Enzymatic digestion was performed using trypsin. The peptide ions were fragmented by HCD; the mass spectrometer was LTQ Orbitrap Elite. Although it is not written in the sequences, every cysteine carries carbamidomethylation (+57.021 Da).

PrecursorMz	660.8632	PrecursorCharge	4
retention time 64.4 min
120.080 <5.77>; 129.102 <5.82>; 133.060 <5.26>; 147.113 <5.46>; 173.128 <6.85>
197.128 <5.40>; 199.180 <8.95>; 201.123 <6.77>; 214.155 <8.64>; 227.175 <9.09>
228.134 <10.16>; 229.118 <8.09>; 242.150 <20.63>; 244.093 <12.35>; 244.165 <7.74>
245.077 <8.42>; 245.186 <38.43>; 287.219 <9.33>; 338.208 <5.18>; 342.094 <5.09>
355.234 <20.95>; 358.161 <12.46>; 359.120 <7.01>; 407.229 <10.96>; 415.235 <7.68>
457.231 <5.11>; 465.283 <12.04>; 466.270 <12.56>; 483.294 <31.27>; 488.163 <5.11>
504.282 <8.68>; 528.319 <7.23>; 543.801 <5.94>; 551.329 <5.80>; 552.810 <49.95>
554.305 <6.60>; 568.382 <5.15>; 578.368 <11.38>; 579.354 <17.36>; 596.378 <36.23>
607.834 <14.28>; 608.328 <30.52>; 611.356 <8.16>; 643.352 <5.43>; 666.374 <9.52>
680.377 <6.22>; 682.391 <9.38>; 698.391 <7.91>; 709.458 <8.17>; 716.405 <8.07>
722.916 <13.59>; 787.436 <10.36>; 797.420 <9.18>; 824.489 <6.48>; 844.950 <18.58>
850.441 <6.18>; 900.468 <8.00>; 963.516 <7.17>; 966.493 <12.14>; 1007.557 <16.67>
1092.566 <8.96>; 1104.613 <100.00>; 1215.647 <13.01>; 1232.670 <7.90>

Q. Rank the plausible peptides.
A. QILQILDQDELVQPPLDKFPYK (99%)

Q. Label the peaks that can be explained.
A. y1 = 147.113, y3 = 407.229, y5 = 682.391, y5 3+ = 228.134, y6 = 797.420, y8 = 1007.557, y8 2+ = 504.282, y9 = 1104.613, y9 2+ = 552.810, y10 = 1232.670, y11 2+ = 666.374, y12 2+ = 722.916, y13 2+ = 787.436, y14 2+ = 844.950, y16 2+ = 966.493, b2 = 242.150, b3 = 355.234, b4 = 483.294, b5 = 596.378, b6 = 709.458, b7 = 824.489, y1-H2O = 129.102, y9-H2O 2+ = 543.801, y10-NH3 = 1215.647, y10-H2O 2+ = 607.834, y10-NH3 2+ = 608.328, y15-NH3 2+ = 900.468, b3-NH3 = 338.208, b4-H2O = 465.283, b4-NH3 = 466.270, b5-H2O = 578.368, b5-NH3 = 579.354, a2 = 214.155, a5 = 568.382, IL-CO internal = 199.180, LD-CO internal = 201.123, IL internal = 227.175, LD internal = 229.118, DQ internal = 244.093, DE internal = 245.077, DEL internal = 358.161, DQD internal = 359.120, DELV internal = 457.231, DQDE internal = 488.163, PPLDKF internal = 698.391, Imm-F = 120.080